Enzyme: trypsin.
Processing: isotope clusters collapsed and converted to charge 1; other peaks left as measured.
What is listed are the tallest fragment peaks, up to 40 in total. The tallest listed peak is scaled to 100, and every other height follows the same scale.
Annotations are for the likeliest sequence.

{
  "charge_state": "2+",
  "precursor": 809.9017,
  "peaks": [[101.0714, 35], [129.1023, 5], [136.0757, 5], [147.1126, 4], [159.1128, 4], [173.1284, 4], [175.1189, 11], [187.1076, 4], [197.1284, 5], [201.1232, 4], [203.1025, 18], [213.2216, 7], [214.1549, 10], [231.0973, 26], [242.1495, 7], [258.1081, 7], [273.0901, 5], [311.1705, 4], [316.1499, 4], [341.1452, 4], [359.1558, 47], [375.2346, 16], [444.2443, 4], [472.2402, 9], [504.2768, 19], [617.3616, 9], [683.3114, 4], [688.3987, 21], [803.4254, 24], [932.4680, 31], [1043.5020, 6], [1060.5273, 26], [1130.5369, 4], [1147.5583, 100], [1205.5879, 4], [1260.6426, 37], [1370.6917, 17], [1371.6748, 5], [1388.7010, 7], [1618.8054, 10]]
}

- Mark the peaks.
  imm. Q = 101.0714, LS-CO internal = 173.1284, y1 = 175.1189, LS internal = 201.1232, a2 = 203.1025, QL-CO internal = 214.1549, b2 = 231.0973, QL internal = 242.1495, EQ internal = 258.1081, b3-H2O = 341.1452, b3 = 359.1558, y3 = 375.2346, a4 = 444.2443, b4 = 472.2402, y4 = 504.2768, y5 = 617.3616, y6 = 688.3987, y7 = 803.4254, y8 = 932.4680, y9-NH3 = 1043.5020, y9 = 1060.5273, y10-NH3 = 1130.5369, y10 = 1147.5583, y11 = 1260.6426, y12-H2O = 1370.6917, y12-NH3 = 1371.6748, y12 = 1388.7010

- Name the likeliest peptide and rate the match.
  TEQLSQEDAIESLR
Certainty: 0.99

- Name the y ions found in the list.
  y1, y3, y4, y5, y6, y7, y8, y9, y10, y11 and y12.